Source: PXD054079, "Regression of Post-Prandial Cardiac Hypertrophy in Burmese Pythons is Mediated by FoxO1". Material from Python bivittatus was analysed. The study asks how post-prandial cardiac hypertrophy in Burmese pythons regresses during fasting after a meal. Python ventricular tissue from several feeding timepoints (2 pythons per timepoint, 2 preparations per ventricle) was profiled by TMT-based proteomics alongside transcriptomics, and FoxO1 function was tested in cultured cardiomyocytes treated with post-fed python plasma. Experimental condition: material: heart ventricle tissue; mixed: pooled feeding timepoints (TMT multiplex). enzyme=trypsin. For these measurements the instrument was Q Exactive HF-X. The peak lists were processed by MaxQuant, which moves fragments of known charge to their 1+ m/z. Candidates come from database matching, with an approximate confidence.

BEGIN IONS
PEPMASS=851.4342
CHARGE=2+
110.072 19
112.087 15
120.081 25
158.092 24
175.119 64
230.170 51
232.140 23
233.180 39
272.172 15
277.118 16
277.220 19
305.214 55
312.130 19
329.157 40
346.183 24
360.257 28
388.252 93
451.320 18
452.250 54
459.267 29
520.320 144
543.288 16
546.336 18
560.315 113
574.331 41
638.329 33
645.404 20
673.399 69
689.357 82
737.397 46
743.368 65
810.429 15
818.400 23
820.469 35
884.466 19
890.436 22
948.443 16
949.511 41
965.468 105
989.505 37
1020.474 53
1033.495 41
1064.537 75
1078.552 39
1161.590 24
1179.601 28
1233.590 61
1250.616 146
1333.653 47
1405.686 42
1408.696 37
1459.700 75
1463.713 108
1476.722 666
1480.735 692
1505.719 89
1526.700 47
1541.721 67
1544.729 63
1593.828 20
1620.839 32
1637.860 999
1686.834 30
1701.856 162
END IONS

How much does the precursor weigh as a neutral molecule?
With 1.00728 as the proton mass, (m/z − 1.00728) × 2 = 1700.854 Da.

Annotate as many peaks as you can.
175.12: y1, 232.14: y2, 346.18: y3, 459.27: y4, 560.32: y5, 689.36: y6, 818.40: y7, 965.47: y8, 1064.54: y9, 1250.62: y10, 452.25: b1, 638.33: b2, 737.40: b3, 884.47: b4, 158.09: y1-NH3, 329.16: y3-NH3, 543.29: y5-NH3, 948.44: y8-NH3, 1233.59: y10-NH3, 574.33: b2-CH4SO, 673.40: b3-CH4SO, 820.47: b4-CH4SO, 949.51: b5-CH4SO, 1078.55: b6-CH4SO, 1179.60: b7-CH4SO, 1701.86: precursor, 112.09: R-NH3 immonium, 120.08: F immonium, 305.21: intact tag

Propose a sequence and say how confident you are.
#1 (tmtpro)-M(ox)WVFEETINGR 99%

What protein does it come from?
Glycerol-3-phosphate dehydrogenase [NAD(+)] (LOC103053874, A0A9F2R8B7), residues 98 to 108.

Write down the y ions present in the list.
y1, y2, y3, y4, y5, y6, y7, y8, y9 and y10.

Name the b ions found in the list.
b1, b2, b3 and b4.

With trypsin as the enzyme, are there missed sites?
No, none.